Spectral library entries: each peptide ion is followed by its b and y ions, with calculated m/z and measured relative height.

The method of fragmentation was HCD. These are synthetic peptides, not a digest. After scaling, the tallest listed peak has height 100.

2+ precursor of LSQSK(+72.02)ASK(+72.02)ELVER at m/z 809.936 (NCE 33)
175.119 : 66 (y1+)
201.123 : 25 (b2+)
304.162 : 18 (y2+)
329.182 : 7 (b3+)
403.230 : 16 (y3+)
416.214 : 13 (b4+)
516.314 : 20 (y4+)
645.357 : 20 (y5+)
845.473 : 22 (y6+)
932.505 : 82 (y7+)
974.515 : 14 (b8+)
1003.542 : 100 (y8+)
1203.658 : 42 (y9+)
1290.690 : 62 (y10+)
1418.749 : 6 (y11+)

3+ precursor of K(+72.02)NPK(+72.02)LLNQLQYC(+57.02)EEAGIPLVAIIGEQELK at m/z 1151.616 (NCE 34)
147.113 : 7 (y1+)
260.197 : 4 (y2+)
315.166 : 18 (b2+)
389.239 : 2 (y3+)
412.219 : 4 (b3+)
517.298 : 7 (y4+)
540.806 : 7 (b8++)
597.348 : 3 (b9++)
612.335 : 14 (b4+)
646.341 : 4 (y5+)
655.390 : 2 (y12++)
703.362 : 32 (y6+)
725.419 : 19 (b5+)
816.446 : 25 (y7+)
838.503 : 23 (b6+)
929.530 : 13 (y8+)
952.546 : 7 (b7+)
1000.567 : 23 (y9+)
1080.605 : 10 (b8+)
1099.636 : 14 (y10+)
1193.689 : 9 (b9+)
1212.720 : 4 (y11+)
1309.773 : 100 (y12+)
1321.747 : 9 (b10+)
1422.857 : 3 (y13+)
1479.878 : 9 (y14+)
1484.811 : 6 (b11+)

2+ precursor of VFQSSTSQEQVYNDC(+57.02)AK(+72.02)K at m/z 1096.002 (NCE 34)
147.113 : 23 (y1+)
247.144 : 82 (b2+)
347.229 : 100 (y2+)
375.203 : 50 (b3+)
418.266 : 40 (y3+)

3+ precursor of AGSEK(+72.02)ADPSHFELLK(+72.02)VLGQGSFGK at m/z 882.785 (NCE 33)
129.066 : 6 (b2+)
147.113 : 36 (y1+)
204.134 : 21 (y2+)
216.098 : 30 (b3+)
312.161 : 11 (y6++)
351.203 : 31 (y3+)
438.235 : 13 (y4+)
495.256 : 32 (y5+)
545.257 : 10 (b5+)
623.315 : 8 (y6+)
664.791 : 20 (b12++)
680.336 : 100 (y7+)
721.333 : 18 (b13++)
731.321 : 11 (b7+)
793.420 : 89 (y8+)
892.489 : 59 (y9+)
1016.031 : 8 (y18++)
1051.549 : 7 (y19++)
1092.605 : 34 (y10+)
1151.608 : 11 (y20++)
1205.689 : 16 (y11+)
1328.575 : 10 (b12+)
1441.659 : 16 (b13+)
1447.816 : 8 (y13+)
1554.743 : 34 (b14+)

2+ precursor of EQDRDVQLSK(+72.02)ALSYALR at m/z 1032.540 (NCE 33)
175.119 : 100 (y1+)
258.108 : 11 (b2+)
288.203 : 80 (y2+)
522.303 : 14 (y4+)
609.336 : 16 (y5+)
846.476 : 64 (y14++)
871.390 : 10 (b7+)
968.018 : 37 (y16++)
1080.605 : 24 (y9+)
1193.689 : 16 (y10+)
1271.623 : 9 (b10+)
1321.747 : 15 (y11+)
1420.816 : 14 (y12+)
1535.843 : 10 (y13+)

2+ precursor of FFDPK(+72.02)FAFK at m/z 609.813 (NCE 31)
147.113 : 24 (y1+)
294.181 : 9 (y2+)
295.144 : 25 (b2+)
365.218 : 12 (y3+)
405.231 : 16 (y6++)
410.171 : 15 (b3+)
462.745 : 1 (y7++)
507.224 : 1 (b4+)
512.287 : 23 (y4+)
707.340 : 3 (b5+)
712.403 : 7 (y5+)
809.456 : 100 (y6+)
924.483 : 41 (y7+)
1071.551 : 9 (y8+)

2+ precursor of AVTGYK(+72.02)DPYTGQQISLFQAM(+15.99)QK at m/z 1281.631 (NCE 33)
147.113 : 20 (y1+)
171.113 : 37 (b2+)
272.160 : 36 (b3+)
329.182 : 89 (b4+)
422.207 : 82 (y3+)
492.245 : 65 (b5+)
493.244 : 100 (y4+)
621.302 : 39 (y5+)
768.371 : 71 (y6+)
968.487 : 97 (y8+)
1394.710 : 54 (y12+)